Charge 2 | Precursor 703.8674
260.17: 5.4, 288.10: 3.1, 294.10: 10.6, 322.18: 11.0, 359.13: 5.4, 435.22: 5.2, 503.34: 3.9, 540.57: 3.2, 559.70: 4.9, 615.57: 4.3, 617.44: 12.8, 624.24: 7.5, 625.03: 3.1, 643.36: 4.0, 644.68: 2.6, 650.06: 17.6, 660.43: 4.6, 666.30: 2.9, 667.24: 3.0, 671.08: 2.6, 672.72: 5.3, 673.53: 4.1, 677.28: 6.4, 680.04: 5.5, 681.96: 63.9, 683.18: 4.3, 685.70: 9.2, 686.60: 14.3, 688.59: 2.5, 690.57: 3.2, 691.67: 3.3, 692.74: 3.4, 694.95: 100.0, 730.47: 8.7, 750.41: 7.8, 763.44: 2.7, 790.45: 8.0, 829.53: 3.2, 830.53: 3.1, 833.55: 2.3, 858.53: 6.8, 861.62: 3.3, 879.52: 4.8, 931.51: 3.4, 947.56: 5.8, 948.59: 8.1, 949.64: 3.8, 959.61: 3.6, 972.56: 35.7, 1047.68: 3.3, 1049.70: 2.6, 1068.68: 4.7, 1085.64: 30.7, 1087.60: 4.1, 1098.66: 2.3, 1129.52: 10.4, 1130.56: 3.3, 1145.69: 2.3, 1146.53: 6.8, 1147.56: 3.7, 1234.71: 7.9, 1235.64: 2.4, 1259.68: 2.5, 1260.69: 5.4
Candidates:
* (cam)-TYINQLNDQIK (80%)
Ion assignments:
y2 260.17
y4 503.34
y5 617.44
y6 730.47
y7 858.53
y8 972.56
y9 1085.64
b2 322.18
b3 435.22
b5 677.28
b6 790.45
b9 1147.56
b10 1260.69
y9-NH3 1068.68
b5-NH3 660.43
b9-H2O 1129.52
a2 294.10
precursor-H2O++ 694.95

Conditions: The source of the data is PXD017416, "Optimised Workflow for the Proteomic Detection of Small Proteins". The biological material was derived from Bacillus subtilis subsp. subtilis str. 168. Sample details: strain: 168 trp+; material: cells; extract: Lys-C digest; method: LTQ Orbitrap Elite, CID. Fragmentation = CID. MS2 resolution: low (0.5 m/z tolerance).